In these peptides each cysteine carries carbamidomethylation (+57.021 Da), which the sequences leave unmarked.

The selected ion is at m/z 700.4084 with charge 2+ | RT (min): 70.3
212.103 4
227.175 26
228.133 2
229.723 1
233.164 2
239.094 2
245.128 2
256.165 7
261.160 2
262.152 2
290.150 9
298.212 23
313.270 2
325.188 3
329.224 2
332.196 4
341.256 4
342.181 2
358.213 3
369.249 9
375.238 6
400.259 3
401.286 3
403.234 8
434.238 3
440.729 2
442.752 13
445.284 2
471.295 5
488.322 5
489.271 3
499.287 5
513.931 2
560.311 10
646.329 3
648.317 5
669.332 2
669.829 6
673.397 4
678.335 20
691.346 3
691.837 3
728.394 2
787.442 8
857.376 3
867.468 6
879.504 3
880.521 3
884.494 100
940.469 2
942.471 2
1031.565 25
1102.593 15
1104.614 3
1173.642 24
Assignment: LLAAFPNLANLSR (confidence 0.99)
Mods: none
Formula: C64H106N18O17
Calculated monoisotopic mass: 1398.7983 Da
Mass error: +2.8 ppm
Share of listed intensity explained: 75%
Protein match: Kelch domain-containing protein 10 (KLHDC10, Q6PID8)
Measured neutral mass: 1398.802 Da
Annotated peaks:
- 884.494: y8
- 227.175: b2
- 1031.565: y9
- 1173.642: y11
- 298.212: b3
- 1102.593: y10
- 442.752: y8++
- 560.311: y5
- 290.150: int AAF
- 369.249: b4
- 403.234: int LAAF
- 787.442: y7
- 256.165: int LAA
- 867.468: y8-NH3
- 375.238: y3
- 212.103: int PN
- 673.397: y6
- 341.256: a4
- 325.188: int PNL
- 358.213: y3-NH3
- 434.238: y8-NH3++
- 489.271: y4
- 245.128: y2-NH3
- 262.152: y2
- 228.133: int NL

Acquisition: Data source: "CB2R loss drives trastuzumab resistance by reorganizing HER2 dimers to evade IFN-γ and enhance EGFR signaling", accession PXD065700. Sample: Homo sapiens. The sample: strain: HEK293T; material: cells; genotype: wild type. The sample was digested using trypsin. Acquisition: HCD on Q Exactive.